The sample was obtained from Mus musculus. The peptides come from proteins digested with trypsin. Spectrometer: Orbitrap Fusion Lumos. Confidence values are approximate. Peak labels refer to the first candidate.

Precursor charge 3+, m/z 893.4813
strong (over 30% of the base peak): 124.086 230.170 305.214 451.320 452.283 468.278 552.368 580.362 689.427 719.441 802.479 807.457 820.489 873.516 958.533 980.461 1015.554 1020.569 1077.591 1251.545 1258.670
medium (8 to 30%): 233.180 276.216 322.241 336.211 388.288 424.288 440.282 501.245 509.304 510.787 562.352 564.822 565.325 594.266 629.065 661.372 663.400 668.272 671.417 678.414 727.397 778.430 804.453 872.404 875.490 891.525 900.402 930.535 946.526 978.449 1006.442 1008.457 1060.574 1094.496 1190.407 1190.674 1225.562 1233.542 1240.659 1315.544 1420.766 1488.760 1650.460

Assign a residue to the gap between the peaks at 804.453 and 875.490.
A gap of 71.037 fits alanine (A), residue mass 71.037.

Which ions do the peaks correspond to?
y1 +K(tmtpro): 451.320
y2 +T: 552.368
y3 +H: 689.427
y4 +D: 804.453
y5 +A: 875.490
y6 +A: 946.526
y7 +N: 1060.574
y9 +PT: 1258.670
y11 +TE: 1488.760
b1 +(tmtpro)-F: 452.283
b2 +G: 509.304
b4 +PL: 719.441
b5 +T: 820.489
b6 +A: 891.525
b7 +E: 1020.569
b8 +G: 1077.591
b9 +I: 1190.674
b11 +TE: 1420.766
y3-H2O: 671.417
y3-H2O 2+: 336.211
y9-H2O: 1240.659
b5-H2O: 802.479
b6-H2O: 873.516
a1: 424.288
cleaved tag: 305.214

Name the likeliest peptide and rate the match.
(tmtpro)-FGPLTAEGITEPTNAADHTK(tmtpro) (secure, 99%)

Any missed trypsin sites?
Missed sites: 0.